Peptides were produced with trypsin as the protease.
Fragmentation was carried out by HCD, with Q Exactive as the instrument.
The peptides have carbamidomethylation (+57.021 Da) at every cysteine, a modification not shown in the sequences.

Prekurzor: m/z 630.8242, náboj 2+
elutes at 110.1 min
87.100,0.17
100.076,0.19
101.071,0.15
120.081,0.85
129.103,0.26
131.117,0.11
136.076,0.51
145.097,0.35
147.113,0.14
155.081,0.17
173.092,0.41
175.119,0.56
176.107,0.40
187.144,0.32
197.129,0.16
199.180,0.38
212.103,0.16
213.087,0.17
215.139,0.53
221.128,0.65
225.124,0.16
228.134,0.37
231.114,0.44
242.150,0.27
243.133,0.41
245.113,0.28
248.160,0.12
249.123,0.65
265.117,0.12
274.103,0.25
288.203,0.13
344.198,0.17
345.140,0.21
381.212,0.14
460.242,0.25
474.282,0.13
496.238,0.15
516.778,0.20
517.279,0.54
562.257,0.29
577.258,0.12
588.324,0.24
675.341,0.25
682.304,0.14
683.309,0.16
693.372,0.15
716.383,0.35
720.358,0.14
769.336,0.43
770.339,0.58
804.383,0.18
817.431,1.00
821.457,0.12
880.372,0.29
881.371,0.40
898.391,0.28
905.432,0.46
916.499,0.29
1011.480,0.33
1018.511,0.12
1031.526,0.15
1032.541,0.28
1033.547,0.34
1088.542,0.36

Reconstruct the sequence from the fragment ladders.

The precursor's neutral mass is 1259.634 Da, given m/z 630.8242 and charge 2+.

y series, C-terminal residue first, counted from water plus a proton (19.018):
y1 175.119: +156.101 = R
y2 288.203: +113.084 = L/I
y3 474.282: +186.079 = W
y4 588.324: +114.042 = N
y5 716.383: +128.059 = Q
y6 817.431: +101.048 = T
y7 916.499: +99.068 = V
y8 1031.526: +115.027 = D
y9 1088.542: +57.016 = G
Remainder from the last y ion to MH+: 172.10 = a gap that could be A + T

b series, N-terminal end first, starting from the mass of a proton (1.007):
b2 173.092: +172.085 = a gap that could be A + T
b4 345.140: +172.048 = a gap that could be D + G

These singly charged ions give only part of the sequence: {172.085}GDVTQNWLR. Leu and Ile weigh the same, so both are written L.

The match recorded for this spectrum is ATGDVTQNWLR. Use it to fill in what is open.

172.085: AT, 172.085 by calculation
Calculated mass 1259.626 Da; observed 1259.634 Da.

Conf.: 0.90
Peak assignments: 817.431 y6, 175.119 y1, 173.092 b2, 1088.542 y9, 145.097 a2, 716.383 y5, 916.499 y7, 274.103 internal TGD, 588.324 y4, 345.140 b4, 155.081 b2-H2O, 212.103 b3-H2O, 101.071 Imm-Q, 1031.526 y8, 288.203 y2, 474.282 y3